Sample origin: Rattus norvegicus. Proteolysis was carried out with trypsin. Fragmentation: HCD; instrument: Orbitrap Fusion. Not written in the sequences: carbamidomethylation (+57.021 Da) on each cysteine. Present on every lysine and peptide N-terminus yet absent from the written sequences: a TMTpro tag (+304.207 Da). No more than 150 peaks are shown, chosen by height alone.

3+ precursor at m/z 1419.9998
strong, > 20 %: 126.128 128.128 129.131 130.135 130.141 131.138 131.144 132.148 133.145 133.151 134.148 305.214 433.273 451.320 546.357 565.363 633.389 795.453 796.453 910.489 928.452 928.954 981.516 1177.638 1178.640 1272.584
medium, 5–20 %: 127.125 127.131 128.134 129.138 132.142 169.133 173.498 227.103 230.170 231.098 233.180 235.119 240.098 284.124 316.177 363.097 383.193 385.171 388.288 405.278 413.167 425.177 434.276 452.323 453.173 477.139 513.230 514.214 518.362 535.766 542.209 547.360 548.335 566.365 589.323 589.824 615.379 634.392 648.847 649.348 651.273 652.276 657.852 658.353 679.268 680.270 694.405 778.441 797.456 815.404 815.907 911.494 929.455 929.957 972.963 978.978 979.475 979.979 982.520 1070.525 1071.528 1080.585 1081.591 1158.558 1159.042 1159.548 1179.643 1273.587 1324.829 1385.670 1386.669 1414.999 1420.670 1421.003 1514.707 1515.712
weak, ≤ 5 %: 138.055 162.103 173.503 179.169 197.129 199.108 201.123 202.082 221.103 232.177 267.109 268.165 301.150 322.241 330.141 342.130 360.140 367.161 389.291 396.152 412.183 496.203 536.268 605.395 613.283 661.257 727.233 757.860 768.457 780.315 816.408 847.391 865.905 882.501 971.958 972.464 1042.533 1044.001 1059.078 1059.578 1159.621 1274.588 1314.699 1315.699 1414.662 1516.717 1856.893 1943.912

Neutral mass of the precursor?
By the relation M = (m/z − 1.00728) × 3, M is 4256.978 Da.

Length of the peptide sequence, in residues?
Length: 32 residues.

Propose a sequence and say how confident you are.
  QISYNCSDLEQSNVTEETPEGEEHPVADTENK - 99%

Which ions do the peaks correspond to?
133.15 [tag reporter], 433.27 [b1], 131.14 [tag reporter], 134.15 [tag reporter], 130.14 [tag reporter], 126.13 [tag reporter], 132.15 [tag reporter], 1177.64 [y8], 133.15 [tag reporter], 129.13 [tag reporter], 546.36 [b2], 130.14 [tag reporter], 128.13 [tag reporter], 131.14 [tag reporter], 1178.64 [y8 isotope], 795.45 [y4], 796.45 [y4 isotope], 910.49 [b5], 633.39 [b3], 305.21 [whole tag], 451.32 [y1], 928.95 [y14(2+) isotope], 565.36 [y2], 981.52 [y6], 1272.58 [b8], 928.45 [y14(2+)], 679.27 [int PEGEEH], 1273.59 [b8 isotope], 405.28 [a1], 797.46 [y4 2nd isotope], 929.46 [y14(2+) 2nd isotope], 132.14 [tag reporter], 127.13 [tag reporter], 911.49 [b5 isotope], 434.28 [b1 isotope], 518.36 [a2], 1179.64 [y8 2nd isotope], 657.85 [y9(2+)], 694.41 [y3], 649.35 [y9-H2O(2+) isotope], 129.14 [tag reporter], 547.36 [b2 isotope], 982.52 [y6 isotope], 128.13 [tag reporter], 680.27 [int PEGEEH isotope], 634.39 [b3 isotope], 778.44 [b4-H2O], 1514.71 [b10], 542.21 [int PEGEE], 815.40 [y12(2+)], 477.14 [int NCSD], 453.17 [int GEEH], 363.10 [int CSD], 815.91 [y12(2+) isotope], 227.10 [int PE], 658.35 [y9(2+) isotope], 648.85 [y9-H2O(2+)], 615.38 [b3-H2O], 1070.53 [b6], 231.10 [int TE], 127.13 [tag reporter], 979.98 [y15(2+) 2nd isotope], 1515.71 [b10 isotope], 413.17 [int PEGE], 1080.59 [y7], 235.12 [int HP], 589.32 [y8(2+)], 1071.53 [b6 isotope], 929.96 [y14(2+) 3rd isotope], 1385.67 [b9], 566.37 [y2 isotope], 284.12 [int PEG], 383.19 [int PVAD], 1386.67 [b9 isotope], 169.13 [int PV-CO], 979.48 [y15(2+) isotope], 385.17 [int TPEG], 589.82 [y8(2+) isotope], 548.34 [y2-NH3], 978.98 [y15(2+)], 452.32 [y1 isotope], 1081.59 [y7 isotope], 360.14 [int TEE], 197.13 [int PV], 882.50 [a5], 816.41 [y12(2+) 2nd isotope], 267.11 [int EH], 1315.70 [y9 isotope], 1274.59 [b8 2nd isotope], 605.40 [a3], 1516.72 [b10 2nd isotope], 202.08 [int SN], 1314.70 [y9], 330.14 [int QSN], 199.11 [int TP], 342.13 [int TEE-H2O], 1042.53 [a6], 1159.62 [y8-H2O], 301.15 [int SNV], 201.12 [int IS], 613.28 [int PVADTE], 396.15 [int EEH], 268.17 [int PVA]

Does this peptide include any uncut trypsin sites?
None.

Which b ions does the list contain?
b1, b2, b3, b5, b6, b8, b9 and b10.

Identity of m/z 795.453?
mz=795.453; ion=y4; description=the last 4 residues (TENK), charge 1+